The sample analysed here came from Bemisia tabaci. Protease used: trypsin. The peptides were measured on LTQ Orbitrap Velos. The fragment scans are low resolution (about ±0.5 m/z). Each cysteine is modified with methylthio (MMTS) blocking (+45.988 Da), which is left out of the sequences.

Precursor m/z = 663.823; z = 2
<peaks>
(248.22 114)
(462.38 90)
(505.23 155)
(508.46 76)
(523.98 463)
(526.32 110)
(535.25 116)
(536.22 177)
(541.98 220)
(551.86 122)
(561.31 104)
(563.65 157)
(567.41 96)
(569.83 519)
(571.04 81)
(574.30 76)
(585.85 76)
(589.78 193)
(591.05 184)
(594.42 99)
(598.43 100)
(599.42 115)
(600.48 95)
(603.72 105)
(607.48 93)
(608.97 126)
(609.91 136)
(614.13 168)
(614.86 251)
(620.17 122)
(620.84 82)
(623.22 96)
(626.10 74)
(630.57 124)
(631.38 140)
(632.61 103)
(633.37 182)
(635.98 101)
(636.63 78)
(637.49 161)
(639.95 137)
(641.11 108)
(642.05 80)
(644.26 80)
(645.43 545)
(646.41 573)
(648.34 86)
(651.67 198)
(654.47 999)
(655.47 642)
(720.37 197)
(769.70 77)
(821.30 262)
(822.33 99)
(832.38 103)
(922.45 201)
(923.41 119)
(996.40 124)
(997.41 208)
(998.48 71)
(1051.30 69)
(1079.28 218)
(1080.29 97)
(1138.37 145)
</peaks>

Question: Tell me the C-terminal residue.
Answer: Lysine (K)

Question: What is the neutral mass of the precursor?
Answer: Take the m/z, subtract 1.00728, multiply what remains by 2, and you get 1325.631 Da.

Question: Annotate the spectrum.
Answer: y2 +TK (248.22), y4 +QE (505.23), y5 +K (633.37), y6 +S (720.37), y7 +T (821.30), y8 +T (922.45), y9(2+) +E (526.32), y10(2+) +S (569.83), precursor-H2O(2+) (654.47), y8 iso1 (923.41)

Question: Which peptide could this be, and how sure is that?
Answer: STSETTSKQETK
Reliability: 99%
Also possible: nothing close

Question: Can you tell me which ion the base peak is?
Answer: The peak at m/z 654.47 comes from precursor-H2O(2+), that is, the whole peptide after loss of water.